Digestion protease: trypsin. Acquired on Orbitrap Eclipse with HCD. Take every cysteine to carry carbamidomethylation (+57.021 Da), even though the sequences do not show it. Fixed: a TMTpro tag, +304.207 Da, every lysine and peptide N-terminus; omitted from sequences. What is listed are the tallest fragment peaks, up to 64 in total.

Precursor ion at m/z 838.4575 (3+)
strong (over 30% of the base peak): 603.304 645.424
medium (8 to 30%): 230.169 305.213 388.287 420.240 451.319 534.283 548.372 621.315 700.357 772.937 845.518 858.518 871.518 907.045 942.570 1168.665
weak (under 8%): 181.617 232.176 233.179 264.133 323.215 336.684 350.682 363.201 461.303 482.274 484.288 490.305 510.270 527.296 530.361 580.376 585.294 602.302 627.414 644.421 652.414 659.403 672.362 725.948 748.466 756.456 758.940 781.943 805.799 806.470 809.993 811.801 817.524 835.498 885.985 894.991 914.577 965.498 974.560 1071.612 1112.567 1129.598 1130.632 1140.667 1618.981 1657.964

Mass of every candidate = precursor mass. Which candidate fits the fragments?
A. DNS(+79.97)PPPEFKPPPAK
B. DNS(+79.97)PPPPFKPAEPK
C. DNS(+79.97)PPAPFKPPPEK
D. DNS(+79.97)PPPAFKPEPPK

D
Matches (b and y ions) = 7 for A, 10 for B, 10 for C and 13 for D.

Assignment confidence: near certain
Fragment matches:
y1 +K: 451.319
y2 +P: 548.372
y3 +P: 645.424
y3(2+): 323.215
y5 +PE: 871.518
y6(2+) +K: 652.414
y7(2+) +F: 725.948
y9 +PA: 1618.981
y9(2+): 809.993
y10(2+) +P: 858.518
y11(2+) +P: 907.045
b1 +D: 420.240
b2 +N: 534.283
y2-H2O: 530.361
y3-H2O: 627.414
y4-H2O: 756.456
b3-H3PO4: 603.304
b4-H3PO4: 700.357
b7-H3PO4: 965.498
b8-H3PO4: 1112.567
b9-H3PO4(2+): 772.937
b11-H3PO4(2+): 885.985
precursor-H3PO4(3+): 805.799
int. PPPA: 363.201
int. PPPAF: 510.270
int. FK: 580.376
int. KPE: 659.403
int. PAFK: 748.466
int. FKPE: 806.470
int. PPAFK: 845.518
int. PPPAFK: 942.570
int. PAFKPE: 974.560
whole tag: 305.213